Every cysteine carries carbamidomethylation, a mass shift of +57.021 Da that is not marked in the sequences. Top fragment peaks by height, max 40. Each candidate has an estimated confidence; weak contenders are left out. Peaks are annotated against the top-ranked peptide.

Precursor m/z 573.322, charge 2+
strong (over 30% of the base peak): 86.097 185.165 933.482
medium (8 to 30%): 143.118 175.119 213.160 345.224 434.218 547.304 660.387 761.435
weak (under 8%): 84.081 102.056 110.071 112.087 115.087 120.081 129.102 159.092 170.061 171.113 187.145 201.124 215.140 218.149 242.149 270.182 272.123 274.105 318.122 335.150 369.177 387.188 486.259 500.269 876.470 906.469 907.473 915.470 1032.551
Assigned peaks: y1 at 175.119 | y2 at 335.150 | y3 at 434.218 | y4 at 547.304 | y5 at 660.387 | y6 at 761.435 | y7 at 876.470 | y8 at 933.482 | y9 at 1032.551 | b2 at 213.160 | b3 at 270.182 | b5 at 486.259 | y2-NH3 at 318.122 | y8-H2O at 915.470 | a2 at 185.165 | int(TI-CO) at 187.145 | int(TI) at 215.140 | int(VGD) at 272.123 | int(GDT) at 274.105 | int(GDTI) at 387.188 | imm. L/I at 86.097 | imm. R-NH3 at 112.087
Peptide candidates:
#1 LVGDTILVCR: almost certain
Molecular formula: C49H88N14O15S | Cleavages seen: 9 of 9 | Stretches of unproven order: none

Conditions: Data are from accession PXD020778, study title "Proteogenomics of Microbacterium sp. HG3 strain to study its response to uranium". Source organism: Microbacterium sp. Enzyme: trypsin. Spectrometer: Q Exactive HF.